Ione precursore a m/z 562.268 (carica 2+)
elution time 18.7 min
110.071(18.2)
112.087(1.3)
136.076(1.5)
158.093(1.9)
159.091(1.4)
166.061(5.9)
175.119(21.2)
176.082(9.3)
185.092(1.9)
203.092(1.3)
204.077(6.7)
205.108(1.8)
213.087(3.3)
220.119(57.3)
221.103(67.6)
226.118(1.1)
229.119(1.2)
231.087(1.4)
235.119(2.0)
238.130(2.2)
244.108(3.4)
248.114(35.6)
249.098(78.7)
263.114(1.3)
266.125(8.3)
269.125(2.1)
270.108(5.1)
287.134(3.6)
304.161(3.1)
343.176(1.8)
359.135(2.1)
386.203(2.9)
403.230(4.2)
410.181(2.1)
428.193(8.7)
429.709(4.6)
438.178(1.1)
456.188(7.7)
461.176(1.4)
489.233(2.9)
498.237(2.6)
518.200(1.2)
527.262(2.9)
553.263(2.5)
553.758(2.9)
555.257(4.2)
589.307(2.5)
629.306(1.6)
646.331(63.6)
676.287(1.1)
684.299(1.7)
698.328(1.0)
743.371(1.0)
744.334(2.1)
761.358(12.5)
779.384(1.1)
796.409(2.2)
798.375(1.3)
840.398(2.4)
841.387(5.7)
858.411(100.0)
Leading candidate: QHPDGWVER
Estimated confidence: 99%
Modified residues: none
Elemental formula: C49H70N16O15
Measured neutral mass: 1122.521 Da
Explained peaks: y1 175.119, y2 304.161, y3 403.230, y4 589.307, y5 646.331, y6 761.358, y7 858.411, y7++ 429.709, y8++ 498.237, b2 266.125, y1-NH3 158.093, y2-NH3 287.134, y3-NH3 386.203, y5-NH3 629.306, y6-NH3 744.334, y7-H2O 840.398, y7-NH3 841.387, y8-H2O++ 489.233, b2-H2O 248.114, b2-NH3 249.098, b4-NH3 461.176, b5-NH3 518.200, a2 238.130, parent-H2O++ 553.263, parent-NH3++ 553.758, int(PD-CO) 185.092, int(PD) 213.087, int(VE) 229.119, int(HP) 235.119, int(GW) 244.108, int(PDG) 270.108, int(GWV) 343.176, int(DGW) 359.135, int(PDGW) 456.188, int(PDGWV) 555.257, int(PDGWVE) 684.299, immonium H 110.071, immonium R-NH3 112.087, immonium W 159.091

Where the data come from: Sample details: run type: standard. The technique used to fragment the peptides was HCD. Material: synthetic peptides.